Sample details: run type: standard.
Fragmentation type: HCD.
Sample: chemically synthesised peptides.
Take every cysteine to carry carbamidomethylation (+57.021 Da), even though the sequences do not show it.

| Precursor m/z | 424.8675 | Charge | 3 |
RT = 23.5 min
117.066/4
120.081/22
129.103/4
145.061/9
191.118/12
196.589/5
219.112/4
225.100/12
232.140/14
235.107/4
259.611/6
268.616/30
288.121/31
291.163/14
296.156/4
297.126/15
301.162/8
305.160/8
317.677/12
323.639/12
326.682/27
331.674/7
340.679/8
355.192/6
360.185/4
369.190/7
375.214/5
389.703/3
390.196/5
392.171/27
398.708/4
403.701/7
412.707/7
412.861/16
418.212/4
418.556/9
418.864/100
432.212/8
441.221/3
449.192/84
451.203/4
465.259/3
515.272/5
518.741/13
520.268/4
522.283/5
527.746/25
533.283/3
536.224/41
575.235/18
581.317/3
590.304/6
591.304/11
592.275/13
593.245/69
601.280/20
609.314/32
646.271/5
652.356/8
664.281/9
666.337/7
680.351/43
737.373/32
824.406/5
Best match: AFRFSAGSGCGR
How sure: 99%
Close rivals: none found
Elemental formula: C53H81N19O16S | Monoisotopic mass: 1271.5829 Da | Error: -1.8 ppm | Share of listed intensity explained: 85% | Backbone bonds with an ion: 10 of 11 | Stretches of unproven order: G11-R12
What each peak is: y2+ (232.140) | y3+ (392.171) | y3++ (196.589) | y4+ (449.192) | y4++ (225.100) | y5+ (536.224) | y5++ (268.616) | y6+ (593.245) | y6++ (297.126) | y7+ (664.281) | y10++ (527.746) | y11++ (601.280) | b2+ (219.112) | b3+ (375.214) | b4+ (522.283) | b5+ (609.314) | b5++ (305.160) | b6+ (680.351) | b6++ (340.679) | b7+ (737.373) | b7++ (369.190) | b8+ (824.406) | b8++ (412.707) | b9++ (441.221) | y5-H2O++ (259.611) | y6-H2O+ (575.235) | y6-H2O++ (288.121) | y7-H2O+ (646.271) | y7-H2O++ (323.639) | y10-H2O++ (518.741) | y11-H2O++ (592.275) | b5-H2O+ (591.304) | b5-H2O++ (296.156) | b6-H2O++ (331.674) | b7-H2O++ (360.185) | b8-H2O++ (403.701) | b9-H2O++ (432.212) | a2+ (191.118) | a5+ (581.317) | a6+ (652.356) | parent-H2O+++ (418.864) | int GS-CO (117.066) | int GS (145.061) | int FS (235.107) | immonium F (120.081)